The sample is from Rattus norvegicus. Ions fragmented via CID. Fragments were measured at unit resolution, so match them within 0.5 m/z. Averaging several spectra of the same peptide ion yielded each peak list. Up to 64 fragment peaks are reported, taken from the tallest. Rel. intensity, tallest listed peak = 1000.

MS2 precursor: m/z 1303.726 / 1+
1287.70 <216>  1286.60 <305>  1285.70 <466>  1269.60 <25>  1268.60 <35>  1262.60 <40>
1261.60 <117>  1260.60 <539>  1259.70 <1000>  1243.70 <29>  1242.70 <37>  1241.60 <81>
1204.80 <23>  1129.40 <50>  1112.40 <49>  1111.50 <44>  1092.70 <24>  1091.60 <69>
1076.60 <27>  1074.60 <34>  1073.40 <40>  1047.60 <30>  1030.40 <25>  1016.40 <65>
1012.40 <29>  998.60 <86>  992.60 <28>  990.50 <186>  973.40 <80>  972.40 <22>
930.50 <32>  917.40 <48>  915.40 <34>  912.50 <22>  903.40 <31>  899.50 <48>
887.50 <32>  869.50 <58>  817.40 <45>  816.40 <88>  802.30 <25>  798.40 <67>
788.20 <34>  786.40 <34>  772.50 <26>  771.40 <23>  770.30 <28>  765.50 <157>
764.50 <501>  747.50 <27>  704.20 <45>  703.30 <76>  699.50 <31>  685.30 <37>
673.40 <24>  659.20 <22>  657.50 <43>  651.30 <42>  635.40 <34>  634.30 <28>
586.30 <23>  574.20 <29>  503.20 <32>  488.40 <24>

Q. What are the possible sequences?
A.
1) VLTPELYAELR - confident, 99%

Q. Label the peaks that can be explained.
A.
764.50,y6
765.50,y6+i
816.40,b7
817.40,b7+i
973.40,y8-17
990.50,y8
998.60,b9-18
1285.70,precursor-18

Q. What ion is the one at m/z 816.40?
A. That peak, m/z 816.40, is b7: the first 7 residues (VLTPELY), charge 1+.